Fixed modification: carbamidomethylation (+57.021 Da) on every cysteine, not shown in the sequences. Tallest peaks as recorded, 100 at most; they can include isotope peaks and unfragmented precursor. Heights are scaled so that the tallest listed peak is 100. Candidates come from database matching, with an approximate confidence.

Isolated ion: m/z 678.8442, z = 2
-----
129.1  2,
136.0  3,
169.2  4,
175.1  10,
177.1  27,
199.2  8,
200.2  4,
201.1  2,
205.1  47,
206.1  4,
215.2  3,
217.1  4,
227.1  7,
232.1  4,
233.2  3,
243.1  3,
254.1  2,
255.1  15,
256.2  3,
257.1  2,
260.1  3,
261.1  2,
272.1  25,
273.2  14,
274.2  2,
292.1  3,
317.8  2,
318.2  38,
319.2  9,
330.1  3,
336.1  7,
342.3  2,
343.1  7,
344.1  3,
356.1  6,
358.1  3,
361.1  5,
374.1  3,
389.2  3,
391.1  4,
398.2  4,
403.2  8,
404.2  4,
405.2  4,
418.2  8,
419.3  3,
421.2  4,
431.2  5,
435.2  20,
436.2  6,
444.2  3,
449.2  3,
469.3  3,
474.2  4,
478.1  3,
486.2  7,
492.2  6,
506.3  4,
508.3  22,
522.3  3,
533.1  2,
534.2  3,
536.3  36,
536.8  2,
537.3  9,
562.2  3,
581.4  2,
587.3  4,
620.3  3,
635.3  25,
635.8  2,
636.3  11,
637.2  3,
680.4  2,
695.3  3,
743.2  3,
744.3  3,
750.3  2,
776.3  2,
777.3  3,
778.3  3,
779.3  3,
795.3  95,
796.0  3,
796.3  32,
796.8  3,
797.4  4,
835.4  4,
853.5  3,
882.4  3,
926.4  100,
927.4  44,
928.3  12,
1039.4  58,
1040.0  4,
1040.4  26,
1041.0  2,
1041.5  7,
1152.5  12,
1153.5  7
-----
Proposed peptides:
- GFLLMCVTYPR (high)
Modifications: only the fixed ones
Chemical formula: C62H97N15O15S2
Theoretical neutral mass: 1355.6730 Da
Matched intensity: 61%
Bonds covered: 9 of 10
Protein: FdxH (fdxH, Q9KJL1)
Taxon: Trichodesmium erythraeum
Order not shown by the fragments: G1-F2
Explained peaks: 175.1 (y1), 272.1 (y2), 435.2 (y3), 536.3 (y4), 635.3 (y5), 795.3 (y6), 926.4 (y7), 1039.4 (y8), 1152.5 (y9), 205.1 (b2), 318.2 (b3), 431.2 (b4), 562.2 (b5), 254.1 (y2-H2O), 255.1 (y2-NH3), 418.2 (y3-NH3), 777.3 (y6-H2O), 177.1 (a2), 403.2 (a4), 136.0 (imm Y), 419.3 (y3-NH3 iso1), 436.2 (y3 iso1), 927.4 (y7 iso1), 1153.5 (y9 iso1)

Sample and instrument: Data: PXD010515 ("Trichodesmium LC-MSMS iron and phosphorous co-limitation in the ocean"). Material from Trichodesmium erythraeum IMS101 was analysed. Sample conditions: strain: IMS101. The peptides result from digestion with trypsin. The instrument was Orbitrap Fusion. The fragment scans are low resolution (about ±0.5 m/z).